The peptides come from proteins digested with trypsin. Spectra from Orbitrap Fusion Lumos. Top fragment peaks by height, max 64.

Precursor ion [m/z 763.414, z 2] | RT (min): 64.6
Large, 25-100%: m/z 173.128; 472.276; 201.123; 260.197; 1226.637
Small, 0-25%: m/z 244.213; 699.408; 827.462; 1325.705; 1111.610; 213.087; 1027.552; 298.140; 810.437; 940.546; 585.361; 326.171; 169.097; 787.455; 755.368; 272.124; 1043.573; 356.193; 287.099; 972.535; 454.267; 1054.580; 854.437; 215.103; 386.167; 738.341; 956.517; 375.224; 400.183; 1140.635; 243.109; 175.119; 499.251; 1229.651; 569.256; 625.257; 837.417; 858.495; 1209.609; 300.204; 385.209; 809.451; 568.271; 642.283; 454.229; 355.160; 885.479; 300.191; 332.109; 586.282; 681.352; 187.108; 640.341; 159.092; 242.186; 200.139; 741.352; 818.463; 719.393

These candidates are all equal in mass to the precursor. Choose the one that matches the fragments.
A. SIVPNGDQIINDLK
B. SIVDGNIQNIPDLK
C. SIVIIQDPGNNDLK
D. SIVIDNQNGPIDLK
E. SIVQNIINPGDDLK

Choice B, SIVDGNIQNIPDLK. Counting the matched b and y ions gives 6 for A, 14 for B, 6 for C, 7 for D and 6 for E.

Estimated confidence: very strong
Peaks accounted for: 173.128 [a2], 187.108 [VD-CO internal], 201.123 [b2], 213.087 [PD internal], 215.103 [VD internal], 242.186 [y2-H2O], 243.109 [QN internal], 260.197 [y2], 272.124 [VDG internal], 287.099 [DGN internal], 300.191 [b3], 326.171 [IPD internal], 356.193 [NIQ internal], 375.224 [y3], 385.209 [IVDG internal], 386.167 [VDGN internal], 400.183 [DGNI internal], 454.229 [b5-H2O], 454.267 [y4-H2O], 472.276 [y4], 568.271 [b6-H2O], 569.256 [b6-NH3], 585.361 [y5], 586.282 [b6], 681.352 [b7-H2O], 699.408 [y6], 809.451 [y7-H2O], 810.437 [y7-NH3], 827.462 [y7], 940.546 [y8], 1054.580 [y9], 1111.610 [y10], 1209.609 [y11-NH3], 1226.637 [y11], 1325.705 [y12]